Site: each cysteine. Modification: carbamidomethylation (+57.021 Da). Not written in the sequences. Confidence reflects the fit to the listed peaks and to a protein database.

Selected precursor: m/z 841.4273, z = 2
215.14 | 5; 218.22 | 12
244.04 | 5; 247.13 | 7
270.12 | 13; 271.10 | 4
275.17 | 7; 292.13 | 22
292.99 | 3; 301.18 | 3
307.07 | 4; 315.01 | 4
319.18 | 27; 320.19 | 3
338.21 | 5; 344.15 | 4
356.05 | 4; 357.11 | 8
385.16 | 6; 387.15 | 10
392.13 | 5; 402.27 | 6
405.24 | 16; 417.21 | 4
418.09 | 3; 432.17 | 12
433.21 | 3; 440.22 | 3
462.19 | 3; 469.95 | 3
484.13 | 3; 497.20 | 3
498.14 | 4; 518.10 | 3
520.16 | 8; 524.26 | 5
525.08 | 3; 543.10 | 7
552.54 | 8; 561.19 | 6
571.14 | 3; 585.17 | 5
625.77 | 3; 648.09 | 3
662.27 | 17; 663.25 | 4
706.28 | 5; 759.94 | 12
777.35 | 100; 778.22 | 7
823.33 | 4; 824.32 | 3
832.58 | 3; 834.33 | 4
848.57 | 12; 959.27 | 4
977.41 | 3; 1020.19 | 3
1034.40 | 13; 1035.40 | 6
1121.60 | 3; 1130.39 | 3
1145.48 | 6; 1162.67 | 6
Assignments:
y2 +AK: 218.22
y3 +T: 319.18
y4 +I: 432.17
y6 +TE: 662.27
y7 +W: 848.57
y8 +E: 977.41
y9 +G: 1034.40
y10 +Q: 1162.67
y13++ +KLD: 759.94
b2 +YK: 292.13
b3 +L: 405.24
b4 +D: 520.16
b7 +QGE: 834.33
b9 +WT: 1121.60
y3-H2O: 301.18
y10-NH3: 1145.48
b2-NH3: 275.17
b3-H2O: 387.15
y4 isotope: 433.21
y6 isotope: 663.25
y9 isotope: 1035.40
Best hit: YKLDQGEWTEITAK
Conf.: 99%
Formula: C76H116N18O25; Calculated mass: 1680.8359 Da; Precursor mass error: +2.5 ppm; Cleavages seen: 12 of 13; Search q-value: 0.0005; Taxon: Bacillus subtilis; Specificity: one end was not made by the enzyme; Stretches of unproven order: A13-K14

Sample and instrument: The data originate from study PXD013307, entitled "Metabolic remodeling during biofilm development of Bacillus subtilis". This sample is of Bacillus subtilis subsp. subtilis NCIB 3610 = ATCC 6051 = DSM 10 origin. Recorded for this sample: strain: NCIB 3610; material: pellicle biofilm cells; time: 32 h. The peptides result from digestion with trypsin. Fragmentation mode: HCD. MS2 resolution: low (0.5 m/z tolerance).